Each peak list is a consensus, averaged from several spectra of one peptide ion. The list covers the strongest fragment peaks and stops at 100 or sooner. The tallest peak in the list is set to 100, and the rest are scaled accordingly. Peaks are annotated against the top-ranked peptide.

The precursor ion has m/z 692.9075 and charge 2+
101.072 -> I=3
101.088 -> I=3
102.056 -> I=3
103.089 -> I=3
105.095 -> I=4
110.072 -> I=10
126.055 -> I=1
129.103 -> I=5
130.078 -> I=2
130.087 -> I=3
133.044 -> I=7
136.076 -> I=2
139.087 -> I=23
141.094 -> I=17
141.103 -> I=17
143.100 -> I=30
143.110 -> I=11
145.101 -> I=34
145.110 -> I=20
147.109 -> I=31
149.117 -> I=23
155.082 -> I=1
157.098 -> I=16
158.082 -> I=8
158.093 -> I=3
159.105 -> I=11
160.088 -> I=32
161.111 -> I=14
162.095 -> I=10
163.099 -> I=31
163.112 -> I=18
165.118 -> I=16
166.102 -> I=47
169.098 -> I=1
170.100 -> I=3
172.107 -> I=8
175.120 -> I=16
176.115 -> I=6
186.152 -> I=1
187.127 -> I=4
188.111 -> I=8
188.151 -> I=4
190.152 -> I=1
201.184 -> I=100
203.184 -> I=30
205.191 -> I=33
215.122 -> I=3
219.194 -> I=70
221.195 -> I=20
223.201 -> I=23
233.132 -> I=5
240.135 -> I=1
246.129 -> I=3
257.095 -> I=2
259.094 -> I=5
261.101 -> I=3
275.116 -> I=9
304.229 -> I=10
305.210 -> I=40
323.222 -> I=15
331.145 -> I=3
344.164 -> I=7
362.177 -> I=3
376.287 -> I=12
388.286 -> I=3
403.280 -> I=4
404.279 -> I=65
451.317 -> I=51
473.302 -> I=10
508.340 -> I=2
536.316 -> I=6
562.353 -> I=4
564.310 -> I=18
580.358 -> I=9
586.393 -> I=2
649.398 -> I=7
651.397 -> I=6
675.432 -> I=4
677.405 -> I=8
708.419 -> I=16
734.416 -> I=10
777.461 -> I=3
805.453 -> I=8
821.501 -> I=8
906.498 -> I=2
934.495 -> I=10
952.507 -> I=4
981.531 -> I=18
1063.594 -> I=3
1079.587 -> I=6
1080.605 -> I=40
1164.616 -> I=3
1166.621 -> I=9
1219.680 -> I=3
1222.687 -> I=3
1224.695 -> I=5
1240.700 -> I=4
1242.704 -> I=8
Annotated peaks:
102.056 → immonium E
133.044 → immonium C(cam)
305.210 → tag ion
331.145 → C(cam)LG internal
376.287 → a1
404.279 → b1
451.317 → y1
536.316 → a2
562.353 → y2-H2O
564.310 → b2
580.358 → y2
649.398 → a3
651.397 → y3
708.419 → y4
734.416 → b4
777.461 → a5
805.453 → b5
821.501 → y5
906.498 → a6
934.495 → b6
981.531 → y6
Rank 1: (itraq8)-VC(cam)LGAEK(itraq8)
Conf.: firm, 99%
PTMs: an iTRAQ 8-plex tag on the N-terminus, carbamidomethylation on C2 and an iTRAQ 8-plex tag on K7
Elemental formula: C46[13C]14H105N15[15N]2O17S
From protein: Pyruvate kinase II (pykA, P21599)

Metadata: Biological source: Escherichia coli. Spectra were acquired by HCD fragmentation.